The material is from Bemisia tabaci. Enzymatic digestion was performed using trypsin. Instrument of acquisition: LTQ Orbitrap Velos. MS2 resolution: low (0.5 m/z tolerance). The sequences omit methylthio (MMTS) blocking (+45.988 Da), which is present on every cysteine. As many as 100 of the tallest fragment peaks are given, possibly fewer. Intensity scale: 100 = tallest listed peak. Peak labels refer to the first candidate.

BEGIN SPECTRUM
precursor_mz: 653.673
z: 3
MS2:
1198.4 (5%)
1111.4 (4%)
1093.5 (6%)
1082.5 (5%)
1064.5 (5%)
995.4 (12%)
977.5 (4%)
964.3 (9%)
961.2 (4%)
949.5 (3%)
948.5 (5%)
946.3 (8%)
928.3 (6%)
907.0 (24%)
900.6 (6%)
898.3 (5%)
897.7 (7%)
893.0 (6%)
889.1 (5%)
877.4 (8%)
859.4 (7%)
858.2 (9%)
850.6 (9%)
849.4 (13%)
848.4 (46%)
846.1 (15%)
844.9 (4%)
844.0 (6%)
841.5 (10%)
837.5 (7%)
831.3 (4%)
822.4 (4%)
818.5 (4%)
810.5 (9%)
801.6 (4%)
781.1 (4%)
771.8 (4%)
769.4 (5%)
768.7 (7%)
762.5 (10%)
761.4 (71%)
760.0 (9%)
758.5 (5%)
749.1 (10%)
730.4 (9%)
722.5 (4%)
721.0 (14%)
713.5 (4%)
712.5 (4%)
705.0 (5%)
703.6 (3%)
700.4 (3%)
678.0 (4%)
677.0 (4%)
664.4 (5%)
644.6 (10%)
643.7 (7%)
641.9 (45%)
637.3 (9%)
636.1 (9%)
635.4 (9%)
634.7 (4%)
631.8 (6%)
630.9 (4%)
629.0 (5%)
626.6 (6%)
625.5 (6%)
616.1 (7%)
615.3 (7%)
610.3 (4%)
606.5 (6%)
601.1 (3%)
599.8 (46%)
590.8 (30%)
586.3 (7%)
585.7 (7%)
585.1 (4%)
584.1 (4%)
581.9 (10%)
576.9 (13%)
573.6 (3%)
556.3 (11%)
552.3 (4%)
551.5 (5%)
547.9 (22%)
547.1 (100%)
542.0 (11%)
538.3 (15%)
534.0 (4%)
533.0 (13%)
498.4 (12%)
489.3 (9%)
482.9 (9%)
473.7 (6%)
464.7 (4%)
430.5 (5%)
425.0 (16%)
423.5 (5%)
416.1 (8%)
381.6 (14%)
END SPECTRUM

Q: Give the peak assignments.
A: {"y5": 664.4, "y6 +P": 761.4, "y7 +S": 848.4, "y8 +F": 995.4, "y8^2+": 498.4, "y9 +S": 1082.5, "y9^2+": 542.0, "b6": 730.4, "b7 +F": 877.4, "b8 +S": 964.3, "b8^2+": 482.9, "b9 +F": 1111.4, "b9^2+": 556.3, "b10 +S": 1198.4, "b10^2+": 599.8, "b15^2+": 907.0, "y14-H2O^2+": 846.1, "b9-H2O^2+": 547.1, "b10-H2O^2+": 590.8, "b13-H2O^2+": 760.0, "b14-H2O^2+": 841.5, "y6 isotope": 762.5, "y7 isotope": 849.4}

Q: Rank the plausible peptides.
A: LHQYTSFSFSPIQYLK
How sure: confident, 99%
Close rivals: none

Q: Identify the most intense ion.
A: The peak at m/z 547.1 is b9-H2O^2+: the first 9 residues (LHQYTSFSF), charge 2+ after loss of water.

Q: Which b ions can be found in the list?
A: b6, b7, b8, b9, b10 and b15.

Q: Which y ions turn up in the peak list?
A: y5, y6, y7, y8 and y9.